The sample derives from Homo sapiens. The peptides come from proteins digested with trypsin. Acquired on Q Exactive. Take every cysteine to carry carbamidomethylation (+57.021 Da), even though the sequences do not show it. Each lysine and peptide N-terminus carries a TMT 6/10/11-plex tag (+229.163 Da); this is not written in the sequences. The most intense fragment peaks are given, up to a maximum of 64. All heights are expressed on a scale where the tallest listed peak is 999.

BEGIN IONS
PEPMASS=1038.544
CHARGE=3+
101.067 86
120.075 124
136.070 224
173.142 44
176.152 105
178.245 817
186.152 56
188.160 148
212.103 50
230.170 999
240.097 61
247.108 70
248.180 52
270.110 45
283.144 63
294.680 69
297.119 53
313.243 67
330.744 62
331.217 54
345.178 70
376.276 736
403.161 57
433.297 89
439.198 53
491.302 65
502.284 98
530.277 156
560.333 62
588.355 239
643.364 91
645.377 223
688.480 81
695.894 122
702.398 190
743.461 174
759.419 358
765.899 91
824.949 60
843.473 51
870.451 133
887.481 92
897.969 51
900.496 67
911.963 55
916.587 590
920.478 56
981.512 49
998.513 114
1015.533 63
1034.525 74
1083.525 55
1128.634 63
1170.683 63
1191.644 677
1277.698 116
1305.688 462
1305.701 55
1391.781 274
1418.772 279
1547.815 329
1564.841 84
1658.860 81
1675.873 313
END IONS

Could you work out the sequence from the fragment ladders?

The neutral mass is 3112.610 Da for the 3+ precursor at m/z 1038.544.

y-ion ladder, read starting at the C-terminus, from H2O plus a proton (19.018):
y1 376.276: +357.258 = K(+229.16)
y2 491.302: +115.026 = D
y3 588.355: +97.053 = P
y4 645.377: +57.022 = G
y5 702.398: +57.021 = G
y6 759.419: +57.021 = G
y7 887.481: +128.062 = Q
y8 1015.533: +128.052 = Q
Whole peptide (MH+) minus the last y ion: 2098.08 = a gap (residues unknown)

b-ion ladder, read starting at the N-terminus, from a single proton (1.007):
b1 331.217: +330.210 = T with the terminal +229.16
b2 688.480: +357.263 = K(+229.16)
b4 916.587: +228.107 = perhaps D + L/I, or E + V, or M + P (order unknown)
b6 1191.644: +275.057 = perhaps C(+57.02) + D (order unknown)
b7 1305.688: +114.044 = N
b8 1418.772: +113.084 = L/I
b9 1547.815: +129.043 = E
b10 1675.873: +128.058 = Q

The complement of y 1015.533 lies 423.22 from b 1675.873: a gap (residues unknown)

That gives TK[228.107 Da][275.057 Da]NLEQ[423.22 Da]QQGGGPDK; these steps do not settle the rest. Mass does not tell L from I, so L stands for either.

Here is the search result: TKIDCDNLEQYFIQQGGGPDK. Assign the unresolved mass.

The gap of 228.107 is ID, calculated 228.111.
The gap of 275.057 is C(cam)D, calculated 275.058.
The gap of 423.22 is YFI, calculated 423.216.
The whole peptide comes to 3112.611 Da, against 3112.610 measured.

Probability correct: 99%
Interpreted peaks: 376.276 is y1, 491.302 is y2, 588.355 is y3, 294.680 is y3++, 645.377 is y4, 702.398 is y5, 759.419 is y6, 887.481 is y7, 1015.533 is y8, 331.217 is b1, 688.480 is b2, 916.587 is b4, 1191.644 is b6, 1305.688 is b7, 1418.772 is b8, 1547.815 is b9, 1675.873 is b10, 870.451 is y7-NH3, 998.513 is y8-NH3, 765.899 is b9-NH3++, 1658.860 is b10-NH3, 1277.698 is a7, 212.103 is internal GGP, 270.110 is internal GPD, 439.198 is internal QYF, 230.170 is tag ion